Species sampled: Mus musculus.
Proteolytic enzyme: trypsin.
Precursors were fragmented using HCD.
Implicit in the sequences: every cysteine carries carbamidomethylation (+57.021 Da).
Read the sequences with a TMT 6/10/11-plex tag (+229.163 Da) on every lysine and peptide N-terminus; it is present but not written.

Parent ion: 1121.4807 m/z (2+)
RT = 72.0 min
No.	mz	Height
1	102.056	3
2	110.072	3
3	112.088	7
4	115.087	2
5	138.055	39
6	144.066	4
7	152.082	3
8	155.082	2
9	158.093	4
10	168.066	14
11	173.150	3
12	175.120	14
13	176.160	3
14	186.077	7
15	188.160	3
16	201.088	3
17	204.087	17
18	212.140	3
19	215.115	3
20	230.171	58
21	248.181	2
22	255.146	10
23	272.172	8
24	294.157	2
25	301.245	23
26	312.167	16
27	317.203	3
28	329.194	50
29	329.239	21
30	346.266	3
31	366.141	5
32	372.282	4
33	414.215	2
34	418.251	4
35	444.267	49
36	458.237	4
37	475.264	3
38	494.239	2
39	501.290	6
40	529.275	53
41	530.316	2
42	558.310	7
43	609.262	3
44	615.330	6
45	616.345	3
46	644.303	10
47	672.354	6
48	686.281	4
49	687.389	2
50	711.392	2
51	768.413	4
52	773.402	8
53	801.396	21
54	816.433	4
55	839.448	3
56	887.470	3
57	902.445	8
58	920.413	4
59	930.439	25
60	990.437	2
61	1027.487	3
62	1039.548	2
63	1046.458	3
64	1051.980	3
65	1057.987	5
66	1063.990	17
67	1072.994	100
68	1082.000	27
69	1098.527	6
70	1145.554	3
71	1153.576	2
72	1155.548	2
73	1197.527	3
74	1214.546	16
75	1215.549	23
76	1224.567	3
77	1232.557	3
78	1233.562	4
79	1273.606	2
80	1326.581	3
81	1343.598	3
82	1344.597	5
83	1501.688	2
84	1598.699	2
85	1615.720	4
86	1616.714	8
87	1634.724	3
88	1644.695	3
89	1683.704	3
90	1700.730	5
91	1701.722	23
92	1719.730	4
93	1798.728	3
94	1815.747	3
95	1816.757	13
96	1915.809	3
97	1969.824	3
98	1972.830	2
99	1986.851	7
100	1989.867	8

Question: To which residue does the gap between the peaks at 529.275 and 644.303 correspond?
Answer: Here the gap is 115.028, a match for aspartate (D) with its residue mass of 115.027.

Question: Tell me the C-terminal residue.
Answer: Arginine, i.e. R.

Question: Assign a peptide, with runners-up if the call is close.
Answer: VDGGGGEEPAGS[+79.9663]FEDAEGPR
Match confidence: 99%

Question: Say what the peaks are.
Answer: imm(E) 102.056 | imm(R-NH3) 112.088 | int. GP 155.082 | y1-NH3 158.093 | y1 175.120 | int. AE 201.088 | whole tag 230.171 | y2-NH3 255.146 | y2 272.172 | a1 301.245 | y3-NH3 312.167 | y3 329.194 | b1 329.239 | b2 444.267 | y4 458.237 | b3 501.290 | y5 529.275 | a4 530.316 | b4 558.310 | b5 615.330 | y6 644.303 | b6 672.354 | a7 773.402 | b7 801.396 | a8 902.445 | y8 920.413 | b8 930.439 | b9 1027.487 | y10-H3PO4 1046.458 | b10 1098.527 | b11 1155.548 | y12-H3PO4 1214.546 | y12-H3PO4 M+1 1215.549 | b12-H3PO4 1224.567 | y13-H3PO4 1343.598 | b15-H3PO4 1615.720 | b15-H3PO4 M+1 1616.714 | y18-H3PO4 1700.730 | y19-H3PO4 1815.747

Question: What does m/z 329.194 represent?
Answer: The ion y3 accounts for m/z 329.194: the last 3 residues (GPR), charge 1+.

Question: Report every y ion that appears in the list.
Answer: y1, y2, y3, y4, y5, y6 and y8.

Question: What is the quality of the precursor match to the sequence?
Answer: The mass error is +1.9 ppm, as the calculated m/z is 1121.4786.

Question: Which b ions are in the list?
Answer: b1, b2, b3, b4, b5, b6, b7, b8, b9, b10 and b11.